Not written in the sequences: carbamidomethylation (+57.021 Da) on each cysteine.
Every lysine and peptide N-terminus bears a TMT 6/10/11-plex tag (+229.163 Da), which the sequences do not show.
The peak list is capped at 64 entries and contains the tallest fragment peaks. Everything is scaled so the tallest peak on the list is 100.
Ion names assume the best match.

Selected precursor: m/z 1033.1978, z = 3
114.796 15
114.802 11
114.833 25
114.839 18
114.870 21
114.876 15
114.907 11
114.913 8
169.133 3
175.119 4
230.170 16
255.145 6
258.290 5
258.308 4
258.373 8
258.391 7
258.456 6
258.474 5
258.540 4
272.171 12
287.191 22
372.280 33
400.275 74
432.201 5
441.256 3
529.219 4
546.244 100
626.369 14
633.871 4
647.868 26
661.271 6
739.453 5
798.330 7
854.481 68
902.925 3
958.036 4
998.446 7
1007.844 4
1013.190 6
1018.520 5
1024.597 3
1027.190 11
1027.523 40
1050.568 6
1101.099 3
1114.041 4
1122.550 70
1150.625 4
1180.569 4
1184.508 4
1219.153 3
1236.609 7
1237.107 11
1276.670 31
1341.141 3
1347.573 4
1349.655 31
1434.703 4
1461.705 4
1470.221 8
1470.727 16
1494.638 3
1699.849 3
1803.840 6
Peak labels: y1 at 175.119, tag ion at 230.170, y2-NH3 at 255.145, y2 at 272.171, b1 at 287.191, a2 at 372.280, b2 at 400.275, y3 at 432.201, int. GLNR at 441.256, y4-NH3 at 529.219, y4 at 546.244, b4 at 626.369, b10²⁺ at 647.868, y5 at 661.271, b5 at 739.453, y6 at 798.330, b6 at 854.481, y8 at 998.446, precursor-H2O³⁺ at 1027.190, precursor-NH3³⁺ at 1027.523, b17²⁺ at 1050.568, b18²⁺ at 1101.099, y19-NH3²⁺ at 1114.041, y19²⁺ at 1122.550, b19²⁺ at 1150.625, y10 at 1184.508, b20²⁺ at 1219.153, y21²⁺ at 1236.609, y21²⁺ isotope at 1237.107, b21²⁺ at 1276.670, y23-NH3²⁺ at 1341.141, y11 at 1347.573, y23²⁺ at 1349.655, y12 at 1494.638, y15 at 1803.840
Peptide matches:
#1 GLPELDGLNRPVLFYGETVHDNCPR (confident, 99%)
Mass error: +2.0 ppm | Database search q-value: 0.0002 | Protein: cytochrome-c3 hydrogenase (DQK91_07030, A0A6P1ZIM3) | Protein positions: 216-240 | Taxon: Oceanidesulfovibrio marinus | Order not shown by the fragments: P3-E4, G7-R10, P11-L13, G16-E17

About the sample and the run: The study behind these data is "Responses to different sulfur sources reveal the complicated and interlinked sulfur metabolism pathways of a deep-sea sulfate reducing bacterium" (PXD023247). The sample was sourced from Oceanidesulfovibrio marinus. Cells lysed by sonication in 8 M urea; reduced, alkylated, trypsin digested; TMT labelled, pooled; high-pH reverse-phase fractionation; nanoLC-MS/MS on Q Exactive Plus, NSI positive mode, data-dependent acquisition. Sample conditions: run type: fraction series; strain: CS1; material: cells. Digestion was done with trypsin. Fragmentation was carried out by HCD, with Q Exactive Plus as the instrument.